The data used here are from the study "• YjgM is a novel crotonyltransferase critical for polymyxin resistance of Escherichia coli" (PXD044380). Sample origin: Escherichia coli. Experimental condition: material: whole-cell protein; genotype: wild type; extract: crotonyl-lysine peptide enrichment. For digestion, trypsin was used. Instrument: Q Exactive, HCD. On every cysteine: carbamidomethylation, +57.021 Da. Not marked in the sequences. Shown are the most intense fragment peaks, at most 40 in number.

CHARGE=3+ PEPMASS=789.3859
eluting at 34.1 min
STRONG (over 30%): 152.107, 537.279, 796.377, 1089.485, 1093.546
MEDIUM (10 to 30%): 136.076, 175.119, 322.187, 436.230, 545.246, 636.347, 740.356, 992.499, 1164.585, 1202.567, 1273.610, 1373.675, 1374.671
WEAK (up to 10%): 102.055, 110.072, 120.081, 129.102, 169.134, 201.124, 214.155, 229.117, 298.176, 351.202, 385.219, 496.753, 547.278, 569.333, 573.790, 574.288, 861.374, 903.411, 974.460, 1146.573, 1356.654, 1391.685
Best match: IDRPEEYADIATK(cr)CVTNFR, 99%
Modifications: crotonylation on K13; Elemental formula: C103H160N28O34S; Calculated monoisotopic mass: 2365.1372 Da; From protein: UPF0227 protein YcfP (ycfP, P0A8E3); Position in protein: 102-120; Taxon: Escherichia coli
What each peak is: {"immonium E": 102.055, "immonium F": 120.081, "immonium Y": 136.076, "y1": 175.119, "a2": 201.124, "b2": 229.117, "internal TK(cr)": 298.176, "y2": 322.187, "b3": 385.219, "y3": 436.230, "y7^2+": 496.753, "y4": 537.279, "b9^2+": 545.246, "y8^2+": 547.278, "y9-H2O^2+": 573.790, "y9-NH3^2+": 574.288, "y5": 636.347, "b6": 740.356, "y6": 796.377, "b8": 974.460, "y7": 992.499, "b9": 1089.485, "y8": 1093.546, "y9-H2O": 1146.573, "y9": 1164.585, "b10": 1202.567, "b11": 1273.610, "b12-H2O": 1356.654}